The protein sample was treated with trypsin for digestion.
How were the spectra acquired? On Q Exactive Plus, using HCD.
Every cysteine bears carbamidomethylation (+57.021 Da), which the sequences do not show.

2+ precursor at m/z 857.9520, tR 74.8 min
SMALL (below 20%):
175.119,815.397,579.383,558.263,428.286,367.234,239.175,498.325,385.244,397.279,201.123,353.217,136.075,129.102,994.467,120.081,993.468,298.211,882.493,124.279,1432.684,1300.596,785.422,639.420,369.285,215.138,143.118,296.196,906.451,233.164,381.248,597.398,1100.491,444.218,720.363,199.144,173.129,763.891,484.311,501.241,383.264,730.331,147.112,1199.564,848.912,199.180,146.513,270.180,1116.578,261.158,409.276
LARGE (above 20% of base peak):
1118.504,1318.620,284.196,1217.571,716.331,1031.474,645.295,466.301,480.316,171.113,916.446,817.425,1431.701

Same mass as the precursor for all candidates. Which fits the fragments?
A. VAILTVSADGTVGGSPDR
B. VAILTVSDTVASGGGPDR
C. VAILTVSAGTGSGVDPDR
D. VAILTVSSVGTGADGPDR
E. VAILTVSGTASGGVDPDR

Pick B, VAILTVSDTVASGGGPDR.

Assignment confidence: near certain
Peak assignments: 143.118 -> a2; 171.113 -> b2; 173.129 -> internal TV-CO; 175.119 -> y1; 201.123 -> internal TV; 215.138 -> internal LT; 284.196 -> b3; 298.211 -> internal AIL; 369.285 -> a4; 397.279 -> b4; 444.218 -> y4; 480.316 -> b5-H2O; 498.325 -> b5; 501.241 -> y5; 558.263 -> y6; 579.383 -> b6-H2O; 597.398 -> b6; 645.295 -> y7; 716.331 -> y8; 763.891 -> y16-H2O²⁺; 815.397 -> y9; 882.493 -> b9-H2O; 916.446 -> y10; 1031.474 -> y11; 1100.491 -> y12-H2O; 1118.504 -> y12; 1199.564 -> y13-H2O; 1217.571 -> y13; 1318.620 -> y14; 1431.701 -> y15